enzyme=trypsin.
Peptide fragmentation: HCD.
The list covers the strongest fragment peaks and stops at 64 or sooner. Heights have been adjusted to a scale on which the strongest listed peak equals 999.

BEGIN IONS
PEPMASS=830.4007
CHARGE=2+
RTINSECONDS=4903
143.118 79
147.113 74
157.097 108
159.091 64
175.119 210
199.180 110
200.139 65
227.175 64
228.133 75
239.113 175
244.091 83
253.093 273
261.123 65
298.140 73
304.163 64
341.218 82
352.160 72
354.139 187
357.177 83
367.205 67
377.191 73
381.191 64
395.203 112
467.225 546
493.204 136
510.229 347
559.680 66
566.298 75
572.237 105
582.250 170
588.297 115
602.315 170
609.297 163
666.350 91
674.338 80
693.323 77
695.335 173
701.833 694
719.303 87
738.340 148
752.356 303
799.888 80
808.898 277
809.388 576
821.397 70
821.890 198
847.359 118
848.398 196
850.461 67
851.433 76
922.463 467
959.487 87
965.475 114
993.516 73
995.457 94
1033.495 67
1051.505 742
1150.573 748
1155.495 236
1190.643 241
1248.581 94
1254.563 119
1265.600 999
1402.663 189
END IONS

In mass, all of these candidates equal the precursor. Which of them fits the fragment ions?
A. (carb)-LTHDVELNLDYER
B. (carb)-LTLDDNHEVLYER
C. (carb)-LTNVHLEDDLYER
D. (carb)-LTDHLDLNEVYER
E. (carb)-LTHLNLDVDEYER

A

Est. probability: 99%
Identified fragments: b1 (157.097), y1 (175.119), int LN-CO (200.139), int LN (228.133), int TH (239.113), int HD (253.093), y2 (304.163), int LNL (341.218), int HDV (352.160), int THD (354.139), int ELN (357.177), a3 (367.205), b3-H2O (377.191), b3 (395.203), y3 (467.225), b4 (510.229), y4 (582.250), b5 (609.297), y11-NH3++ (693.323), y5 (695.335), y11++ (701.833), b6 (738.340), y12++ (752.356), precursor-H2O++ (821.397), precursor-NH3++ (821.890), b7 (851.433), y7 (922.463), b8 (965.475), y8-H2O (1033.495), y8 (1051.505), y9 (1150.573), y10-NH3 (1248.581), y10 (1265.600), y11 (1402.663)